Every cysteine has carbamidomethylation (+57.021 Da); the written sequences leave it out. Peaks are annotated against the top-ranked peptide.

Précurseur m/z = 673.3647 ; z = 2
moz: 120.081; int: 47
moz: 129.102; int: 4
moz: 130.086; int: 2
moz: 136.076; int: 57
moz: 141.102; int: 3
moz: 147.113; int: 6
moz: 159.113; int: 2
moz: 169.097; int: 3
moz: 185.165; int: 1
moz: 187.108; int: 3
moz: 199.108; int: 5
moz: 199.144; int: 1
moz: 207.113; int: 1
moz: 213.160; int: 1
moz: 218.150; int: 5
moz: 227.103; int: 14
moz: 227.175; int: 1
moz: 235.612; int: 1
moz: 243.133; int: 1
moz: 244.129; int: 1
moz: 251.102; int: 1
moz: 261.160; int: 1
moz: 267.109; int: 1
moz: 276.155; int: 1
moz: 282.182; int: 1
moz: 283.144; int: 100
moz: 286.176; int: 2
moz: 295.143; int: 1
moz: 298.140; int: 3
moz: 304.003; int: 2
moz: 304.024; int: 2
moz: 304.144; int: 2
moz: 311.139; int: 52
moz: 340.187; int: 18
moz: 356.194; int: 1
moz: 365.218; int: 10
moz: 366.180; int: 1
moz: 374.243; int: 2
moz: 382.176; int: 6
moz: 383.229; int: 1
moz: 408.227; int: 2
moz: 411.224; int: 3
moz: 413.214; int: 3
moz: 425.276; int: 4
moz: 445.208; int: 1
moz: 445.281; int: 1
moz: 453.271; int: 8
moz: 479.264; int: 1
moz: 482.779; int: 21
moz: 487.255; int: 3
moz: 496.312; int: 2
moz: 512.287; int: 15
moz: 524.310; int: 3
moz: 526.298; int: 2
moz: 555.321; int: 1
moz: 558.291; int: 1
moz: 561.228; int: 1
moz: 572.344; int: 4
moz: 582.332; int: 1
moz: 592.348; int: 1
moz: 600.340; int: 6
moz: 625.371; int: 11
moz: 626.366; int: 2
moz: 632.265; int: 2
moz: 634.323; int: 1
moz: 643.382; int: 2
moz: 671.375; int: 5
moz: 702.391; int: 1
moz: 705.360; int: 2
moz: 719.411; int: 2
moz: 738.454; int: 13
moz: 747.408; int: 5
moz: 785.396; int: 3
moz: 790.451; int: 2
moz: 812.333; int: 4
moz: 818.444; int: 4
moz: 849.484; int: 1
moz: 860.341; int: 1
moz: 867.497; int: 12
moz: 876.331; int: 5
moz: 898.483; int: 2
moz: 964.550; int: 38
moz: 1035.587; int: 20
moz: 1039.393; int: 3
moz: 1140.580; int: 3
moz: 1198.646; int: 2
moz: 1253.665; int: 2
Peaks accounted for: {"imm F": 120.081, "y_1-H2O": 129.102, "y_1-NH3": 130.086, "imm Y": 136.076, "internal AP-CO": 141.102, "y_1": 147.113, "internal AP": 169.097, "internal PE-CO": 199.108, "y_2": 218.150, "internal PE": 227.103, "internal LL": 227.175, "internal EL": 243.133, "internal LF": 261.160, "a_2": 283.144, "internal FF": 295.143, "internal APE": 298.140, "b_2": 311.139, "internal PEL": 340.187, "y_3": 365.218, "internal FFA": 366.180, "internal LLF": 374.243, "b_3": 382.176, "internal LFF": 408.227, "internal APEL": 411.224, "internal PELL": 453.271, "internal LFFA": 479.264, "y_8++": 482.779, "y_4": 512.287, "internal PELLF": 600.340, "y_5": 625.371, "y_6": 738.454, "internal PELLFF": 747.408, "y_7-H2O": 849.484, "y_7": 867.497, "y_8": 964.550, "y_9": 1035.587, "y_10": 1198.646}
Assignment: FYAPELLFFAK
Probability: 0.99
Molecular formula: C70H96N12O15
Precursor mass error: +2.3 ppm
Cleavages seen: 10 of 10
Observed mass: 1344.715 Da
Peptide ends: one end was not made by the enzyme
Residues the ladder does not order: none

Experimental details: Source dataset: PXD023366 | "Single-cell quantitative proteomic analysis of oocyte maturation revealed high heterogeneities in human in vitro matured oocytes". Organism of origin: Homo sapiens. Recorded for this sample: material: oocyte (single cell); time: metaphase II; treatment: in vivo maturation. Cleaved with trypsin. Measured on Q Exactive HF (HCD).